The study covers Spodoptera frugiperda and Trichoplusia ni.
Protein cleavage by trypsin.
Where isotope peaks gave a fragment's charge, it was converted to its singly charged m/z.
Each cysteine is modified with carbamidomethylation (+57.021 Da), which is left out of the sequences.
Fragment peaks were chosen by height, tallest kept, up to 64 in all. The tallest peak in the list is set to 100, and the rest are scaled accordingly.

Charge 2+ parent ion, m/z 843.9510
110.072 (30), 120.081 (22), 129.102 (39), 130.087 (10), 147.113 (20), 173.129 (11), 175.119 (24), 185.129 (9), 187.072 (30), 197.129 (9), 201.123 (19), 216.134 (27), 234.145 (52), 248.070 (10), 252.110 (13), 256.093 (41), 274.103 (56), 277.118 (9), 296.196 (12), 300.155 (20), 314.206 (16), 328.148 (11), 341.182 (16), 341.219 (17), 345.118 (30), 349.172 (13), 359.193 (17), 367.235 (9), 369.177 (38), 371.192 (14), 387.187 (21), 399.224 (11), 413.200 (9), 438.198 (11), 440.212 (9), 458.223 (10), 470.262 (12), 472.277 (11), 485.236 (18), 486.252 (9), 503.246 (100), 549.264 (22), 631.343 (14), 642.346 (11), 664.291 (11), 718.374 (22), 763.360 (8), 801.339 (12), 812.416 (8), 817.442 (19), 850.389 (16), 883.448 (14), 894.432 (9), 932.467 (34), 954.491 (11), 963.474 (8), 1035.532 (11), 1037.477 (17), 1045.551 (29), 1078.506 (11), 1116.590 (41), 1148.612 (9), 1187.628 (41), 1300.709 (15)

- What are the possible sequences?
  GESLLAAIDVSKPGN(deam)SK
P(correct): 0.99

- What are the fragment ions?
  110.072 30 ?
120.081 22 ?
129.102 39 y1-H2O+
130.087 10 y1-NH3+
147.113 20 y1+
173.129 11 int. SL-CO
175.119 24 ?
185.129 9 int. LA
187.072 30 b2+
197.129 9 ?
201.123 19 int. SL
216.134 27 y2-H2O+
234.145 52 y2+
248.070 10 ?
252.110 13 ?
256.093 41 b3-H2O+
274.103 56 b3+
277.118 9 ?
296.196 12 int. SLL-H2O
300.155 20 int. AID
314.206 16 int. SLL
328.148 11 ?
341.182 16 ?
341.219 17 ?
345.118 30 ?
349.172 13 y3+
359.193 17 a4+
367.235 9 ?
369.177 38 b4-H2O+
371.192 14 int. AAID
387.187 21 b4+
399.224 11 int. AIDV
413.200 9 ?
438.198 11 ?
440.212 9 ?
458.223 10 y9-NH3++
470.262 12 ?
472.277 11 ?
485.236 18 y5-H2O+
486.252 9 ?
503.246 100 y5+
549.264 22 ?
631.343 14 y6+
642.346 11 b7+
664.291 11 ?
718.374 22 y7+
763.360 8 ?
801.339 12 ?
812.416 8 ?
817.442 19 y8+
850.389 16 ?
883.448 14 ?
894.432 9 ?
932.467 34 y9+
954.491 11 ?
963.474 8 ?
1035.532 11 ?
1037.477 17 ?
1045.551 29 y10+
1078.506 11 ?
1116.590 41 y11+
1148.612 9 ?
1187.628 41 y12+
1300.709 15 y13+

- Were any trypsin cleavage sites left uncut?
  None present.

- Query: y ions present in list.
  y1, y2, y3, y5, y6, y7, y8, y9, y10, y11, y12 and y13.

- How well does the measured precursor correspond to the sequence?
  We calculate m/z 843.9491, so the error is +2.3 ppm.

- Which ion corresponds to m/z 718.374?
  For m/z 718.374, the assignment is y7+: the last 7 residues (SKPGNSK), charge 1+.